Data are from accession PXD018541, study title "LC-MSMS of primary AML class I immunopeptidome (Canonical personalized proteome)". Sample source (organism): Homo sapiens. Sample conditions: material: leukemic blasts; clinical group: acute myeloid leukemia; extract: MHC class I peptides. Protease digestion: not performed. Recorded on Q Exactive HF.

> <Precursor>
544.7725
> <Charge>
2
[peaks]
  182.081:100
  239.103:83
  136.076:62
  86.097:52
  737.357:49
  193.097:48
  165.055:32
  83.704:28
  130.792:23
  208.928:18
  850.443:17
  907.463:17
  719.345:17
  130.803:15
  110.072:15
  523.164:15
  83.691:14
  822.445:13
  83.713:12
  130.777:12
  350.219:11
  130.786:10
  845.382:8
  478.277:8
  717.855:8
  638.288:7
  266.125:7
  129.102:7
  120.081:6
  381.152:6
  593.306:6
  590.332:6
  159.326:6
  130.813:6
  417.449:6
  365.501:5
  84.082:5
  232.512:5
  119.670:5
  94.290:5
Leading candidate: VLHQDSGLGY, probability 99%
Molecular formula: C48H73N13O16 | Calculated monoisotopic mass: 1087.5298 Da | Precursor mass error: +0.6 ppm | Intensity explained: 60% | Cleavages seen: 6 of 9 | Taxon: Homo sapiens | Order not shown by the fragments: V1-H3, S6-G7
Interpreted peaks: y1+ = 182.081, y2+ = 239.103, b3+ = 350.219, b4+ = 478.277, b5+ = 593.306, b7+ = 737.357, b8+ = 850.443, b9+ = 907.463, b7-H2O+ = 719.345, a8+ = 822.445, HQ internal = 266.125, HQD internal = 381.152, imm L/I = 86.097, imm H = 110.072, imm Y = 136.076